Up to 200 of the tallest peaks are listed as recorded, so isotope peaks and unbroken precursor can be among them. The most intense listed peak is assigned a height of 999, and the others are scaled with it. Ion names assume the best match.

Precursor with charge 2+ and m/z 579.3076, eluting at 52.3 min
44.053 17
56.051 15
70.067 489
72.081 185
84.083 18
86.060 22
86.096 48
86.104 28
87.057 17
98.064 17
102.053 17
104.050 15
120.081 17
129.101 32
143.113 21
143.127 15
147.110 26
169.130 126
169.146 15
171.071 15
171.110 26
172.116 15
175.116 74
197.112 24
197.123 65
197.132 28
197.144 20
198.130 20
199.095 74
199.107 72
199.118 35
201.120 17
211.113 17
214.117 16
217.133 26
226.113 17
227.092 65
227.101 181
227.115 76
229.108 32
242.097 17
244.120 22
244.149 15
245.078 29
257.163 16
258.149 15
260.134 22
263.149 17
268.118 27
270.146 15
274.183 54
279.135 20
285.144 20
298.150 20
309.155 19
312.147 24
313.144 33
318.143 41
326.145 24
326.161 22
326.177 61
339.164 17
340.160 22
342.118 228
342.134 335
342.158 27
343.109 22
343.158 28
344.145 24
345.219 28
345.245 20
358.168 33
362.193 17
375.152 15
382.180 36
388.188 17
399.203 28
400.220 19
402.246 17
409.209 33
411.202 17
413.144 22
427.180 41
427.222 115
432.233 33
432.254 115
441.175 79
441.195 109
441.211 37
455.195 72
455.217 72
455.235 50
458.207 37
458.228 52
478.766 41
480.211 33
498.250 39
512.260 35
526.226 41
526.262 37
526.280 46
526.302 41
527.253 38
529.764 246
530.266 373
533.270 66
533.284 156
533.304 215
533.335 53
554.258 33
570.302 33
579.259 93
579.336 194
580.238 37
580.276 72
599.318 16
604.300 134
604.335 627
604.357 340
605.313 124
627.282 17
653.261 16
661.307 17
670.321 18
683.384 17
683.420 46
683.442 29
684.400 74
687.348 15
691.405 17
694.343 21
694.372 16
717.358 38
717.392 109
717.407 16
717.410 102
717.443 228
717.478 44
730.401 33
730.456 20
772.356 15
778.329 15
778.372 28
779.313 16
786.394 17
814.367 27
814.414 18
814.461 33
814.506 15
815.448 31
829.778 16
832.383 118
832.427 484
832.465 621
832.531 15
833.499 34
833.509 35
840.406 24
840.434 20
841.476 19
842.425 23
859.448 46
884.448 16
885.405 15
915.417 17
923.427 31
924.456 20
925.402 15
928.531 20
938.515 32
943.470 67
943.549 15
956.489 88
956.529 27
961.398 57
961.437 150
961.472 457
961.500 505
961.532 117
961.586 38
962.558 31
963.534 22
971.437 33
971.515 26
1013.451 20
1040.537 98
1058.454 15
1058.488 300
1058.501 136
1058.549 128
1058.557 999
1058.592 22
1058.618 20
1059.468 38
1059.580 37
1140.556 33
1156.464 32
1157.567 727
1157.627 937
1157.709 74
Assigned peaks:
y6	604.335
y8	832.465
y9	961.500
imm(P)	70.067
y10²⁺	529.764
y5	533.304
imm(V)	72.081
y10	1058.549
a2	169.130
y4	432.254
b4	441.195
y7	717.410
y10-H2O	1040.537
y1	175.116
int(PEDI)	455.217
y9-H2O	943.470
b3	326.177
y2	274.183
imm(L/I)	86.096
a5	526.280
precursor-H2O²⁺	570.302
b5	554.258
y8-H2O	814.461
y8-NH3	815.448
b2	197.132
y3	345.219
imm(E)	102.053
y2-NH3	257.163
b9	884.448
y5-H2O²⁺	258.149
Suggested sequence: VPEDIATSAVR
Probability correct: 99%
Other possibilities: none
Modifications: none | Chemical formula: C49H84N14O18 | Error: -7.0 ppm | Explained intensity: 27% | Bonds covered: 10 of 10 | Source protein: Aminotransferase, class V (Lreu_0502, A5VIU6) | Protein positions: 341-351 | Taxon: Limosilactobacillus reuteri | Precursor neutral mass: 1156.601 Da | Order taken from the database: none

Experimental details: Conditions of this sample: organism: Lactobacillus reuteri; strain: ATCC 23272; material: cell pellet; time: 60 h growth; medium: MRS broth, anaerobic. Protease for the digest: trypsin. Data were collected on TripleTOF 5600.